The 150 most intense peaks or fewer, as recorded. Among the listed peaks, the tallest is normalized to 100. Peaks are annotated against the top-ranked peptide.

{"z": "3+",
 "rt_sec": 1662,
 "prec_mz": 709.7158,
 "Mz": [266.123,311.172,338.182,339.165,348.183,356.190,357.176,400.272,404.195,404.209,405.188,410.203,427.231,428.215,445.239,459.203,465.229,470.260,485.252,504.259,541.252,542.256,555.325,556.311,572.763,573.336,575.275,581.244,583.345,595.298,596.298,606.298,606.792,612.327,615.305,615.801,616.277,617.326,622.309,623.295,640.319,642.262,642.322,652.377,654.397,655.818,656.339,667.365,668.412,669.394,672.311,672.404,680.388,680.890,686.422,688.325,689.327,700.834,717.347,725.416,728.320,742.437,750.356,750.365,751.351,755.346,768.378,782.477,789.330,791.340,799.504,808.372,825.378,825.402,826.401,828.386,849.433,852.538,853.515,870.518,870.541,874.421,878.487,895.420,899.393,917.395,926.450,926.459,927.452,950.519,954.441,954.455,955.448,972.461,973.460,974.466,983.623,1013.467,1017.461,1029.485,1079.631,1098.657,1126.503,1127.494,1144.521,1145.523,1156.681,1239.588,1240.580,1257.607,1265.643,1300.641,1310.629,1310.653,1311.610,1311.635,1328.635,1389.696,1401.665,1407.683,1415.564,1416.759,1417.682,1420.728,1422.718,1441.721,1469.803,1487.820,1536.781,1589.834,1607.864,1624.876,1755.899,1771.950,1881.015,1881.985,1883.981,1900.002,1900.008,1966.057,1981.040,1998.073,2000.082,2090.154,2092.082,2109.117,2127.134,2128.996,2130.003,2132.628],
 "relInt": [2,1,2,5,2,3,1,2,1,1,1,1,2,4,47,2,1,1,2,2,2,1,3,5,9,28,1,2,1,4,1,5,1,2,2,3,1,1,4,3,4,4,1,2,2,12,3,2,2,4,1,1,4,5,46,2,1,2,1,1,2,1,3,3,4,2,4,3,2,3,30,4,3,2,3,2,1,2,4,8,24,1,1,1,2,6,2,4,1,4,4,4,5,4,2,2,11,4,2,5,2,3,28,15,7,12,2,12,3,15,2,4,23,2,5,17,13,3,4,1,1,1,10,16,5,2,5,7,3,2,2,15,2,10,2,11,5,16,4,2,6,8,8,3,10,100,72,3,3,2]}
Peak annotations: internal HQ 266.123 | b3-18 338.182 | b3-17 339.165 | y3 348.183 | b3 356.190 | internal GDLA 357.176 | b7-18^2+ 404.195 | y4-18 427.231 | y4-17 428.215 | y4 445.239 | b4-18 485.252 | internal QFHQ 541.252 | internal QFHQ iso1 542.256 | y5-18 555.325 | y5-17 556.311 | b10^2+ 572.763 | y5 573.336 | a5 612.327 | b5-18 622.309 | b5-17 623.295 | b5 640.319 | b12-18^2+ 655.818 | y6-18 668.412 | y6-17 669.394 | y13^2+ 680.388 | y13^2+ iso1 680.890 | y6 686.422 | b6-18 750.365 | b6-17 751.351 | b6 768.378 | y7-17 782.477 | y7 799.504 | b7-17 808.372 | b7 825.402 | y8-18 852.538 | y8-17 853.515 | y8 870.541 | y17^2+ 950.519 | b8-18 954.455 | b8-17 955.448 | b8 972.461 | b8 iso1 973.460 | b8 iso2 974.466 | y9 983.623 | b9 1029.485 | y10 1098.657 | b10-18 1126.503 | b10 1144.521 | b11-18 1239.588 | b11 1257.607 | a12 1300.641 | b12-18 1310.629 | b12-17 1311.610 | b12-18 iso1 1311.635 | b12 1328.635 | b13 1441.721 | y14-18 1469.803 | y14 1487.820 | b14-18 1536.781 | y15-17 1607.864 | y15 1624.876 | y16 1771.950 | y17-18 1881.985 | y17 1900.008 | b18 1981.040 | prec 2127.134
Peptide: QVQFHQGFGDLAILKPSNK
Conf.: 99%
PTMs: none; Chemical formula: C97H151N27O27; Calculated monoisotopic mass: 2126.1273 Da; Matched intensity: 62%; Bonds covered: 16 of 18; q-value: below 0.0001; Protein: Unconventional myosin-Ie (Myo1e, E9Q634); Residues: 896-914; Order not shown by the fragments: Q1-V2, S17-N18

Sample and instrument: This sample is of Mus musculus origin. The sample: material: bone marrow myeloma cells; treatment: immunoprecipitation with anti-YBX1 antibody; extract: YBX1 immunoprecipitate, in-gel trypsin digest. The enzyme used for digestion was trypsin. Acquisition: CID on Q Exactive HF.